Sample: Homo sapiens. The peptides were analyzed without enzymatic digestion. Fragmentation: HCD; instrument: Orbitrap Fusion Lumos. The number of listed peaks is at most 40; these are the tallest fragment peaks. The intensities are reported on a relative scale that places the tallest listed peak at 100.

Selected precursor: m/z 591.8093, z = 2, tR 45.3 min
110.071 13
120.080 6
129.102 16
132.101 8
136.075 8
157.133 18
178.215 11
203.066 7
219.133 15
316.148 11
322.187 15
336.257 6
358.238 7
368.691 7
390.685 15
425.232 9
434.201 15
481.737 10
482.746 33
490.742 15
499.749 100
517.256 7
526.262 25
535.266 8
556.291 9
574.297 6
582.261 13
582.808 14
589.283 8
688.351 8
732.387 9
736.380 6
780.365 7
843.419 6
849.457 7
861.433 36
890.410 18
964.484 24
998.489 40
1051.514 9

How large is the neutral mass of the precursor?
It comes to 1181.604 Da, via (m/z − 1.00728) × 2.

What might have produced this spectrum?
ALHERELDSL (99%)

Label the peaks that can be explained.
{"y1": 132.101, "y2": 219.133, "y6": 732.387, "y7": 861.433, "y8": 998.489, "y8++": 499.749, "y9++": 556.291, "b3": 322.187, "b6": 736.380, "b6++": 368.691, "b7": 849.457, "b7++": 425.232, "b8": 964.484, "b8++": 482.746, "b9": 1051.514, "b9++": 526.262, "y3-H2O": 316.148, "y7-H2O": 843.419, "y8-H2O++": 490.742, "b9-H2O++": 517.256, "a2": 157.133, "p-H2O++": 582.808, "DS internal": 203.066, "Imm-H": 110.071}

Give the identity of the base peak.
Ion: y8++. m/z: 499.749. Corresponds to the last 8 residues (HERELDSL), charge 2+.

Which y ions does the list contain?
y1, y2, y6, y7, y8 and y9.